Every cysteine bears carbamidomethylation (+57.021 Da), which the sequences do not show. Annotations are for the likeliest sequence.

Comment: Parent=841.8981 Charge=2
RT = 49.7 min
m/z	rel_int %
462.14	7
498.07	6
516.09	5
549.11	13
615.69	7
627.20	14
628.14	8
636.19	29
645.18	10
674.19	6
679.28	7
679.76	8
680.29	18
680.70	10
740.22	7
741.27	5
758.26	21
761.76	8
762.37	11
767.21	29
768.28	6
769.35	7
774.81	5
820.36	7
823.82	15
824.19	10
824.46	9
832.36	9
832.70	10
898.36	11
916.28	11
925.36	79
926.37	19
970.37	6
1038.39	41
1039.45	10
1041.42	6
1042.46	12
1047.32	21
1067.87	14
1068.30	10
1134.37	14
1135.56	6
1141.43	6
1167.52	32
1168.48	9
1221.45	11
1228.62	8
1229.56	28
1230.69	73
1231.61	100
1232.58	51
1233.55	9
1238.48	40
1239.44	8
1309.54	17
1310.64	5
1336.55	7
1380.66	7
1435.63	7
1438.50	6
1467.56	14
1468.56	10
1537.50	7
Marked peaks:
y4 462.14
b6-18 498.07
b6 516.09
y5 549.11
b7-18 627.20
y6 636.19
b7 645.18
b8-18 740.22
b8 758.26
y7 767.21
y7 13C 768.28
y8-18 820.36
parent-18(2+) 832.70
b10-18 898.36
b10 916.28
y9 925.36
y9 13C 926.37
y10 1038.39
y10 13C 1039.45
b11 1047.32
b12 1134.37
b12 13C 1135.56
y11 1167.52
y11 13C 1168.48
b13 1221.45
y12 1238.48
y12 13C 1239.44
y13 1309.54
y13 13C 1310.64
b14 1336.55
y14 1380.66
y15 1467.56
y15 13C 1468.56
Top candidate: SQSAAAEISAMSSDTVK
Confidence: 99%
Matched intensity: 52%
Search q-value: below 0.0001
Observed mass: 1681.782 Da

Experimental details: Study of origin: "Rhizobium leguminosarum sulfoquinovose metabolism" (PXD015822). Origin (species): Rhizobium cf. leguminosarum. Sample details: material: whole cell lysate; treatment: sulfoquinovose. Enzyme used for proteolysis: trypsin. Mass spectrometer LTQ Orbitrap Elite, fragmentation CID. The fragment scans are low resolution (about ±0.5 m/z).